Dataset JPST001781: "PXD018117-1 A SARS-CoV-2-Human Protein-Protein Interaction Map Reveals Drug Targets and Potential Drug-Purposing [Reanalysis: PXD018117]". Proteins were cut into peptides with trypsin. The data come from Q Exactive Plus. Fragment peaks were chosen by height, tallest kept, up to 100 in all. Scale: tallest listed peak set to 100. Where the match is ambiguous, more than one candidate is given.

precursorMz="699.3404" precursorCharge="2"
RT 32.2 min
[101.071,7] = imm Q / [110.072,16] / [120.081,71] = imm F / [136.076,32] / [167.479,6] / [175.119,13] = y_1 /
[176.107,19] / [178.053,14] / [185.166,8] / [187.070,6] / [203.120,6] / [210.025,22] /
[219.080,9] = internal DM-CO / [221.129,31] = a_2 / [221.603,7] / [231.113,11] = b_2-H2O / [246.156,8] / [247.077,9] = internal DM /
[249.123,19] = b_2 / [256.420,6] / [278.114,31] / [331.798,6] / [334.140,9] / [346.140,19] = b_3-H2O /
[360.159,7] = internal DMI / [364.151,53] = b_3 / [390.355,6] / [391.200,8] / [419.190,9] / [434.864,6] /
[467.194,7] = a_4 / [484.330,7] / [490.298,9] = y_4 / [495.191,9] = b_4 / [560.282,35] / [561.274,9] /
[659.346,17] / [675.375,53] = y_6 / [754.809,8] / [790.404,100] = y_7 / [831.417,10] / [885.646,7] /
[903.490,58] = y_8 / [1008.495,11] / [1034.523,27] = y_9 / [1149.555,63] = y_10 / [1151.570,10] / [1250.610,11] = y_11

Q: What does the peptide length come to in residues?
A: 12 residues.

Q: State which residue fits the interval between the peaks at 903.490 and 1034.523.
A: Observed difference: 131.033. Matching residue: methionine (M). Residue mass: 131.040.

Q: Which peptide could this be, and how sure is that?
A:
1) FTDMIDGQTITR | secure, 99%

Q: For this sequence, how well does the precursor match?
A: Expected m/z 699.3401; deviation +0.4 ppm.

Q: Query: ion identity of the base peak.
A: m/z 790.404 corresponds to y_7, i.e. the last 7 residues (DGQTITR), charge 1+.

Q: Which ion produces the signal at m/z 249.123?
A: The peak at m/z 249.123 comes from b_2, that is, the first 2 residues (FT), charge 1+.

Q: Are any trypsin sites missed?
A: No missed cleavages.